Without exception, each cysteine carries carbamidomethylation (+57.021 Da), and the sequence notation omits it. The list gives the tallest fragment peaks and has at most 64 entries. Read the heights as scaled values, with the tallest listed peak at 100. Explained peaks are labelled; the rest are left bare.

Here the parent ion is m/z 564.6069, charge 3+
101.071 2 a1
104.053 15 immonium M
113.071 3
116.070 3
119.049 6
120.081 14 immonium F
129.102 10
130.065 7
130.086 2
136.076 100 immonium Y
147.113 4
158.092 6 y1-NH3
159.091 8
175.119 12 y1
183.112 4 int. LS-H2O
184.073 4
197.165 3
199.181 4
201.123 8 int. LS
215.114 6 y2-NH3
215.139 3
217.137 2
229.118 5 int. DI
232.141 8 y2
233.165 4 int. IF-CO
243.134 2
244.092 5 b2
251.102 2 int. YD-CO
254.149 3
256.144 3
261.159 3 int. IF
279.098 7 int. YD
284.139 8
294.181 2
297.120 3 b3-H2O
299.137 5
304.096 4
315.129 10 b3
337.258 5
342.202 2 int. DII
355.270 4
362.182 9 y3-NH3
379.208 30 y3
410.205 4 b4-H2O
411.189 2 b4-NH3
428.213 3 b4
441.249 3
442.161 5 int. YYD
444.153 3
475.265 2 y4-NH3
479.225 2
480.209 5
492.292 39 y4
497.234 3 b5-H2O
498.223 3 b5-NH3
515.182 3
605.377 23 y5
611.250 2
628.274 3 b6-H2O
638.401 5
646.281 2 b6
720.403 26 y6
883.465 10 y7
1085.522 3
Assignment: QDALSMYYDIIFGR
Confidence: confident, 99%
Modified residues: none
Chemical formula: C77H114N18O23S
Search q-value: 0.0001
Species: Neurospora crassa

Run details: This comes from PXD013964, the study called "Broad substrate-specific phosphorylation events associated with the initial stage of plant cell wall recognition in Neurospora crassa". The sample was taken from Neurospora crassa. Conditions of this sample: strain: FGSC 2489; genotype: wild type; medium: Vogel's salts, pre-grown on 2% sucrose; treatment: glucomannodextrins; dose: 2 mM; time: 2 minute. Proteins were digested with trypsin. Acquired on Q Exactive.